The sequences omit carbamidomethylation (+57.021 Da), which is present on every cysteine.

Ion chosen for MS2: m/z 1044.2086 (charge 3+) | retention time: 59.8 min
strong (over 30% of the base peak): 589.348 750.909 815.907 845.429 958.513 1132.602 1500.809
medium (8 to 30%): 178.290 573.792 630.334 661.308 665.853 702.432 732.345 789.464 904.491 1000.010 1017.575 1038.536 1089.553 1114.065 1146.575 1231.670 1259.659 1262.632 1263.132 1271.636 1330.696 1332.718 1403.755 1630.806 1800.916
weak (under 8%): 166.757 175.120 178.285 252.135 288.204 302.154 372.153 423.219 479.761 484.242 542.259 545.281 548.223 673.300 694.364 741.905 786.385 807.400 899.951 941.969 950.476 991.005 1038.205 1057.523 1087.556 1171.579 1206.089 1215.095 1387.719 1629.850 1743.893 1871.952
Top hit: GHHTDIAIIMGLAGNEPATVDIDSIPGFIR
Confidence: secure
Not ruled out: -
Mods: none; Formula: C138H220N38O43S; Mass error: +3.9 ppm; Intensity explained: 96%; Bonds covered: 23 of 29; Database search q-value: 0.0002; Source protein: L-serine dehydratase 1 (sdaA, P16095); Position in protein: 59-88
Peak labels: 175.120 -> y1 | 288.204 -> y2 | 589.348 -> y5 | 702.432 -> y6 | 789.464 -> y7 | 904.491 -> y8 | 1017.575 -> y9 | 1132.602 -> y10 | 1231.670 -> y11 | 1332.718 -> y12 | 1403.755 -> y13 | 1500.809 -> y14 | 750.909 -> y14++ | 1629.850 -> y15 | 1743.893 -> y16 | 1800.916 -> y17 | 1871.952 -> y18 | 548.223 -> b5 | 661.308 -> b6 | 732.345 -> b7 | 845.429 -> b8 | 423.219 -> b8++ | 958.513 -> b9 | 479.761 -> b9++ | 1089.553 -> b10 | 545.281 -> b10++ | 1146.575 -> b11 | 573.792 -> b11++ | 1259.659 -> b12 | 630.334 -> b12++ | 1330.696 -> b13 | 665.853 -> b13++ | 1387.719 -> b14 | 694.364 -> b14++ | 1630.806 -> b16 | 815.907 -> b16++ | 899.951 -> b18++ | 950.476 -> b19++ | 1000.010 -> b20++ | 1057.523 -> b21++ | 1114.065 -> b22++ | 1171.579 -> b23++ | 1215.095 -> b24++ | 1271.636 -> b25++ | 741.905 -> y14-H2O++ | 807.400 -> b16-NH3++ | 941.969 -> b19-NH3++ | 991.005 -> b20-H2O++ | 1206.089 -> b24-H2O++ | 1262.632 -> b25-H2O++ | 1263.132 -> b25-NH3++ | 1038.205 -> precursor-H2O+++ | 1038.536 -> precursor-NH3+++ | 302.154 -> internal-IMG | 372.153 -> internal-AGNE | 484.242 -> internal-PATVD

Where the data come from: Organism: Escherichia coli. Experimental condition: fraction: peptide SEC fraction 6. The peptides result from digestion with trypsin. Fragmentation was carried out by HCD, with Orbitrap Fusion Lumos as the instrument.